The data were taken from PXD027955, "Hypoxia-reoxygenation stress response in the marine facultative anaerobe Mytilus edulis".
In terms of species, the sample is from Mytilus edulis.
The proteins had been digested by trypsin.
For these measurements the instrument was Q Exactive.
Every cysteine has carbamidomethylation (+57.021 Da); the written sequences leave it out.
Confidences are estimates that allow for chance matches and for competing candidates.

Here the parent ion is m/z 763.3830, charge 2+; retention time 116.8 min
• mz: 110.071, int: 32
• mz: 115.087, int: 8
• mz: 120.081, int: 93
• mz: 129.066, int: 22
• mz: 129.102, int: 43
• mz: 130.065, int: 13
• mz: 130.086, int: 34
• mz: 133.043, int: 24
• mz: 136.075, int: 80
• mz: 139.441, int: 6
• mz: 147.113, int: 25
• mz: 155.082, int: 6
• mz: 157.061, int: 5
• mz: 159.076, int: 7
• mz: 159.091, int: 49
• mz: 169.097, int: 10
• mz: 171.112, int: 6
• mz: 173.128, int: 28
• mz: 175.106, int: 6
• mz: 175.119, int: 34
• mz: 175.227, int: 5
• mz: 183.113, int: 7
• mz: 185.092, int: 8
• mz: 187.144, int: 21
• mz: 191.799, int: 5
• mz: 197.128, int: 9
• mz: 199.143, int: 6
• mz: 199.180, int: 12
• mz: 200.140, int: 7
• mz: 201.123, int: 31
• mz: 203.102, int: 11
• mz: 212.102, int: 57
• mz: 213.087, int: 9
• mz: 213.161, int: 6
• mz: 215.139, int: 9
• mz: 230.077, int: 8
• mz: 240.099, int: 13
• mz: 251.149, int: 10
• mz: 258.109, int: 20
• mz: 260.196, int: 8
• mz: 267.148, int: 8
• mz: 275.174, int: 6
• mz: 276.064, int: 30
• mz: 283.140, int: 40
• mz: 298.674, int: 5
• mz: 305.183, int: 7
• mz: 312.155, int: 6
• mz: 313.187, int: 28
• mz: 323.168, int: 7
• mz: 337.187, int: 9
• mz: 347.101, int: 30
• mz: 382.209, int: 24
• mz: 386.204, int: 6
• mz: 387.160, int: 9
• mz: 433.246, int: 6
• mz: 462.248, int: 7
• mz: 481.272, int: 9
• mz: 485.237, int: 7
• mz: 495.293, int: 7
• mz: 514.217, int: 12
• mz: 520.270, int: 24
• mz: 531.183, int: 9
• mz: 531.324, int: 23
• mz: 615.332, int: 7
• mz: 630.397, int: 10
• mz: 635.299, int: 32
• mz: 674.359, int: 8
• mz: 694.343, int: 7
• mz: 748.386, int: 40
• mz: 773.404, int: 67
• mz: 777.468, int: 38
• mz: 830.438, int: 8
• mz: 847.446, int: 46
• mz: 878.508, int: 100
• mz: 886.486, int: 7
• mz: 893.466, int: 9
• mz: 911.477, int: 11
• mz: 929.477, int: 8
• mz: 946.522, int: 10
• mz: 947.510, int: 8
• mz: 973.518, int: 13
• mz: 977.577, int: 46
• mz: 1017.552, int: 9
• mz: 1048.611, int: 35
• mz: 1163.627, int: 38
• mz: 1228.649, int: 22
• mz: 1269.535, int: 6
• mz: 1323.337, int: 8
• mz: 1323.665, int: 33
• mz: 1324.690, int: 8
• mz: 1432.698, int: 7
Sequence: TTCDAVTFVTALAR
Certainty: 99%
Chemical formula: C65H108N18O22S
Theoretical neutral mass: 1524.7606 Da
Explained intensity: 29%
Cleavages seen: 8 of 13
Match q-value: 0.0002
Protein match: Uncharacterized protein (MEDL_42896, A0A8S3TM75)
Position in protein: 202-215
Measured neutral mass: 1524.751 Da
Stretches of unproven order: C3-D4, T10-A13
Peaks accounted for: 878.508 y8 | 120.081 immonium F | 977.577 y9 | 777.468 y7 | 1048.611 y10 | 175.119 y1 | 1323.665 y12 | 347.101 internal-CDA | 133.043 immonium C(cam) | 531.324 y5 | 203.102 b2 | 630.397 y6 | 531.183 b5-18 | 185.092 b2-18 | 175.106 a2